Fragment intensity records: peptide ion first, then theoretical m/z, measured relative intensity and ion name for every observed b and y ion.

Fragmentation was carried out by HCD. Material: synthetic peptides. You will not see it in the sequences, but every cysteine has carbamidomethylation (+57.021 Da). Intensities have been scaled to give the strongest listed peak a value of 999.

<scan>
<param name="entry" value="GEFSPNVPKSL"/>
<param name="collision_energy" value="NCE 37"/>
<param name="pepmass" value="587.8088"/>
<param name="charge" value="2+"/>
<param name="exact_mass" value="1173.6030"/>
<mz_values>132.102 187.071 219.134 334.140 347.229 377.727 421.172 421.243 444.282 543.350 657.393 731.336 754.446 841.478 988.546</mz_values>
<intensity_values>40 290 80 100 130 190 50 10 999 110 50 20 200 70 20</intensity_values>
<assignment>"y1" "b2" "y2" "b3" "y3" "y7++" "b4" "y8++" "y4" "y5" "y6" "b7" "y7" "y8" "y9"</assignment>
</scan>

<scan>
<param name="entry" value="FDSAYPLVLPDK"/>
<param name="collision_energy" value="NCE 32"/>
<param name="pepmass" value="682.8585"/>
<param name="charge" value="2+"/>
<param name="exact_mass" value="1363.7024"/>
<mz_values>147.113 262.140 263.103 350.135 359.193 391.245 421.172 472.277 472.776 571.345 584.235 684.429 781.482 944.545 1015.582 1102.614 1217.641</mz_values>
<intensity_values>90 80 509 270 999 130 90 390 30 90 30 40 649 140 40 110 40</intensity_values>
<assignment>"y1" "y2" "b2" "b3" "y3" "y7++" "b4" "y4" "y8++" "y5" "b5" "y6" "y7" "y8" "y9" "y10" "y11"</assignment>
</scan>

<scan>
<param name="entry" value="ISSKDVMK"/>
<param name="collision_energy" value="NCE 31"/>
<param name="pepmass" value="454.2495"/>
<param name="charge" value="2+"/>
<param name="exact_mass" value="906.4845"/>
<mz_values>147.113 201.123 278.153 310.675 354.191 377.222 397.707 416.250 492.249 531.277 620.344 630.346 707.376 761.386 794.408</mz_values>
<intensity_values>230 150 80 10 110 120 529 10 110 80 90 70 450 50 999</intensity_values>
<assignment>"y1" "b2" "y2" "y5++" "y6++" "y3" "y7++" "b4" "y4" "b5" "y5" "b6" "y6" "b7" "y7"</assignment>
</scan>

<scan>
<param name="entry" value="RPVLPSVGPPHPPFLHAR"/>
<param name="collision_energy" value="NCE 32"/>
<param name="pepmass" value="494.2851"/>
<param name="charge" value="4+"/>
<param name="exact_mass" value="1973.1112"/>
<mz_values>175.119 192.111 246.156 254.161 282.187 325.703 353.230 357.866 370.714 383.215 390.217 403.748 409.224 419.240 466.314 487.770 496.299 503.609 536.296 584.822 613.333 643.367 650.398 662.867 706.383 740.420 749.467 754.910 806.488 837.473 974.532 1071.585</mz_values>
<intensity_values>70 20 30 50 50 20 380 20 80 70 70 10 60 470 999 120 40 40 120 350 819 30 480 170 200 200 50 90 30 869 90 160</intensity_values>
<assignment>"y1" "y3++" "y2" "b2" "b5++" "b6++" "b3" "y9+++" "y6++" "y3" "y10+++" "b8++" "y11+++" "y7++" "b4" "y8++" "y4" "y14+++" "y9++" "y10++" "y11++" "y5" "b6" "y12++" "y13++" "y6" "b7" "y14++" "b8" "y7" "y8" "y9"</assignment>
</scan>

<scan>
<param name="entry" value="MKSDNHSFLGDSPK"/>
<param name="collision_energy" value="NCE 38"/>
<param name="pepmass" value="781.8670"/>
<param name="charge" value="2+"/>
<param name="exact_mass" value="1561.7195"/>
<mz_values>147.113 244.166 260.143 331.198 347.175 462.202 503.246 616.330 652.299 660.288 713.304 716.347 763.398 800.336 850.430 947.404 987.489 1060.488 1101.532 1232.536 1303.591 1319.568</mz_values>
<intensity_values>310 999 90 430 70 80 260 180 50 60 70 50 160 60 280 100 90 100 120 70 140 50</intensity_values>
<assignment>"y1" "y2" "b2" "y3" "b3" "b4" "y5" "y6" "y12++" "b12++" "b6" "y13++" "y7" "b7" "y8" "b8" "y9" "b9" "y10" "b11" "y12" "b12"</assignment>
</scan>

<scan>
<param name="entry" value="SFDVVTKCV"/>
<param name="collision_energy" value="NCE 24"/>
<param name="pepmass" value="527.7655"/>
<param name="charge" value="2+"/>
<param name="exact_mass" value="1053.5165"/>
<mz_values>118.086 235.108 278.117 350.135 406.212 410.715 449.203 469.226 484.250 507.260 548.271 606.328 649.319 705.396 777.414 820.423 937.445</mz_values>
<intensity_values>60 549 270 919 190 20 420 90 50 579 170 959 80 350 50 999 110</intensity_values>
<assignment>"y1" "b2" "y2" "b3" "y3" "y7++" "b4" "b8++" "y8++" "y4" "b5" "y5" "b6" "y6" "b7" "y7" "b8"</assignment>
</scan>

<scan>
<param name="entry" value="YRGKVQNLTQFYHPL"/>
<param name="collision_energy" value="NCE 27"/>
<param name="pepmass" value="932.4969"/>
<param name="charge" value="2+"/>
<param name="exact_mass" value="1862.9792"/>
<mz_values>229.155 320.172 366.214 505.288 529.277 604.357 668.362 676.345 732.415 749.894 818.423 866.950 905.452 959.542 1060.590 1188.648 1335.717 1498.780 1544.822 1635.839</mz_values>
<intensity_values>210 10 110 10 20 20 40 20 10 60 999 60 10 30 20 20 50 210 20 120</intensity_values>
<assignment>"y2" "b2" "y3" "b4" "y4" "b5" "b11++" "y5" "b6" "b12++" "b13++" "b14++" "y7" "b8" "b9" "b10" "b11" "b12" "y13" "b13"</assignment>
</scan>

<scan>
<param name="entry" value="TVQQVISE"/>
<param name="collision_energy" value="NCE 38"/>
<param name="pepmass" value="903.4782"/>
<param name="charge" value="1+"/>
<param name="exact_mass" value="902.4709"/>
<mz_values>148.060 201.123 235.092 329.182 348.177 457.241 556.309</mz_values>
<intensity_values>40 719 190 999 20 579 170</intensity_values>
<assignment>"y1" "b2" "y2" "b3" "y3" "b4" "b5"</assignment>
</scan>

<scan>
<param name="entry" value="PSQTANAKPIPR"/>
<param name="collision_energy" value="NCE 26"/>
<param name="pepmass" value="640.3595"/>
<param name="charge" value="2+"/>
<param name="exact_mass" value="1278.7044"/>
<mz_values>175.119 272.172 313.151 414.198 482.309 484.288 485.235 548.317 591.833 599.278 610.404 670.315 681.441 795.484 798.410 866.521 967.568 1008.547 1182.659</mz_values>
<intensity_values>120 460 280 260 999 90 120 579 949 130 420 100 320 649 360 559 649 290 220</intensity_values>
<assignment>"y1" "y2" "b3" "b4" "y4" "y9++" "b5" "y10++" "y11++" "b6" "y5" "b7" "y6" "y7" "b8" "y8" "y9" "b10" "y11"</assignment>
</scan>

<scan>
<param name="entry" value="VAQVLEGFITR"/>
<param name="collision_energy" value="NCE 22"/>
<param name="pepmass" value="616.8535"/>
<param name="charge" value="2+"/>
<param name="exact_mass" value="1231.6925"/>
<mz_values>171.113 175.119 276.167 299.171 389.251 398.240 418.237 511.324 531.801 536.319 567.319 593.341 640.366 697.388 722.383 835.467 844.456 934.536 957.540 1058.588 1062.594 1133.631</mz_values>
<intensity_values>190 70 180 969 170 549 40 390 849 150 170 839 280 60 879 999 60 569 50 20 110 40</intensity_values>
<assignment>"b2" "y1" "y2" "b3" "y3" "b4" "y7++" "b5" "y9++" "y4" "y10++" "y5" "b6" "b7" "y6" "y7" "b8" "y8" "b9" "b10" "y9" "y10"</assignment>
</scan>

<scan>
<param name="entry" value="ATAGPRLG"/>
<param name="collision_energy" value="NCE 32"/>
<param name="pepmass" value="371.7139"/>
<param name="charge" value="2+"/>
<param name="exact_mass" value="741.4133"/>
<mz_values>173.092 221.642 250.153 345.224 442.277 499.299 570.336 671.383</mz_values>
<intensity_values>180 50 20 20 220 639 999 90</intensity_values>
<assignment>"b2" "y4++" "y5++" "y3" "y4" "y5" "y6" "y7"</assignment>
</scan>